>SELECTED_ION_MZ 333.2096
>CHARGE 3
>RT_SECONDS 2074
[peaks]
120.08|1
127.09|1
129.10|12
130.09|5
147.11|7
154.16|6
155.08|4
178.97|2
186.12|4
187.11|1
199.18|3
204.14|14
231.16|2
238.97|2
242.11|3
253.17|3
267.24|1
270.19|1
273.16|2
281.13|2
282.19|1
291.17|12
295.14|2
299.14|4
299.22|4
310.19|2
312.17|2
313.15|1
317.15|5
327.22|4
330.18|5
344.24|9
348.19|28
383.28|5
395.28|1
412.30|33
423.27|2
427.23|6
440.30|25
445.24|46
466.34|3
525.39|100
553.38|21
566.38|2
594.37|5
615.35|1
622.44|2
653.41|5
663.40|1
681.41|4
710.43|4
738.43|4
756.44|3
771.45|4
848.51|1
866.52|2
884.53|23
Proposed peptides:
#1 LLRGLPGSGK [0.80]
#2 ILRGLPGSGK [0.20]
Ion assignments (first sequence):
mz,ion
525.39,a5
445.24,y5
412.30,a4
348.19,y4
440.30,b4
884.53,y9
553.38,b5
204.14,y2
291.17,y3
129.10,y1-H2O
147.11,y1
427.23,y5-H2O
130.09,y1-NH3
383.28,b3
330.18,y4-H2O
299.14,internal-PGSG
771.45,y8
186.12,y2-H2O
155.08,internal-PG
327.22,internal-LRG
242.11,internal-PGS
199.18,a2
866.52,y9-H2O
273.16,y3-H2O
423.27,b4-NH3
270.19,internal-LR
187.11,y2-NH3
127.09,internal-PG-CO
615.35,y7

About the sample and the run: Sampled organism(s): Homo sapiens. Recorded for this sample: strain: ECN90 beta-cell line; material: pancreatic beta cells; treatment: interferon-alpha; fraction: odd HPLC fractions pool. The peptides under study were measured in the absence of a protease digestion step. Data were collected on Q Exactive HF.